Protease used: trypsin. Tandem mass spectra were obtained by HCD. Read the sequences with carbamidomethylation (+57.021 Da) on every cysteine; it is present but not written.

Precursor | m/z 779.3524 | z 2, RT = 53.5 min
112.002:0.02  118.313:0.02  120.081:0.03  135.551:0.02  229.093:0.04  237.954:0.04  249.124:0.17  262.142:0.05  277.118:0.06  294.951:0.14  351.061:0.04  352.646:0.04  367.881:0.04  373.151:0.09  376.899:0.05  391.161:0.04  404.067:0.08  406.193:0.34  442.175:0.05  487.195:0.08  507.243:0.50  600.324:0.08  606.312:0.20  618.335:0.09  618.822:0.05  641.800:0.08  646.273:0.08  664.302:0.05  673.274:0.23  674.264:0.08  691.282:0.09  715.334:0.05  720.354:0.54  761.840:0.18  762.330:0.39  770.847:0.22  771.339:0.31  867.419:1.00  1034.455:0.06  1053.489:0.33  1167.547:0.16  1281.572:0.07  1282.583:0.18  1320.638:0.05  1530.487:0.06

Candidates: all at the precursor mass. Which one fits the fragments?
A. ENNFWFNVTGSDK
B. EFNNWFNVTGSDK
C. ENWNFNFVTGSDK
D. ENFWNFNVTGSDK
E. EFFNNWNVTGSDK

(B)
Tally of matched b and y ions: 8 for A, 12 for B, 6 for C, 9 for D and 7 for E.

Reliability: 0.99
Annotated peaks: immonium F = 120.081, internal NN = 229.093, a2 = 249.124, y2 = 262.142, b2 = 277.118, b3-H2O = 373.151, b3 = 391.161, y4 = 406.193, b4-H2O = 487.195, y5 = 507.243, y6 = 606.312, b5-H2O = 673.274, b5-NH3 = 674.264, b5 = 691.282, y7 = 720.354, parent-NH3++ = 770.847, y8 = 867.419, b8-NH3 = 1034.455, y9 = 1053.489, y10 = 1167.547, y11 = 1281.572